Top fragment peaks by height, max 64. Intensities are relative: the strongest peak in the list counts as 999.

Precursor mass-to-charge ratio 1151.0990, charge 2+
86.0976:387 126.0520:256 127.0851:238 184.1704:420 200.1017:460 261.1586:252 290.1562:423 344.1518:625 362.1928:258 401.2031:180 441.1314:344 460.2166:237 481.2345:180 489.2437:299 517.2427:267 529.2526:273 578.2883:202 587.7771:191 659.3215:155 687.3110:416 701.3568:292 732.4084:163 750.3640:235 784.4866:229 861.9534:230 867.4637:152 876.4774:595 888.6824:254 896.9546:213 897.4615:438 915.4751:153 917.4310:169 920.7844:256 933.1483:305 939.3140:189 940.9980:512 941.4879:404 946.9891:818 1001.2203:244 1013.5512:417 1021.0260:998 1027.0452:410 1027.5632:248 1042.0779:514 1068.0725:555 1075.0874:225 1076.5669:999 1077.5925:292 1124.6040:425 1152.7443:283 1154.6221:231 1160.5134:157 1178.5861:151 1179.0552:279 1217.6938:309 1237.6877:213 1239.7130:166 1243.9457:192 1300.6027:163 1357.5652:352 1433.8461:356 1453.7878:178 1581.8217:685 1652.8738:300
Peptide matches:
1. FLPGYAAGASELPLKVHETAVM (99%)
Modified residues: none
Elemental formula: C106H165N25O30S
Theoretical neutral mass: 2300.1875 Da
Precursor error: -1.8 ppm
Neutral mass: 2300.183 Da
Cleavage: one end was not made by the enzyme
Fragment annotation:
mz,ion
687.31,y6
1027.56,y9 +LKV
1124.60,y10 +P
1237.69,y11 +L
1453.79,y13 +SE
1581.82,y15 +GA
1652.87,y16 +A
1021.03,y20++
261.16,b2 +FL
578.29,b5 +PGY
876.48,b17++
941.00,b18++ +E
1027.05,b20++ +TA
1076.57,b21++ +V
897.46,y8-NH3
867.46,b17-H2O++
1068.07,b21-NH3++
200.10,int. AAG
401.20,int. ASEL
460.22,int. PGYAA
517.24,int. PGYAAG
86.10,imm(L/I)

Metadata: Digestion enzyme: trypsin. How were the ions fragmented? By CID.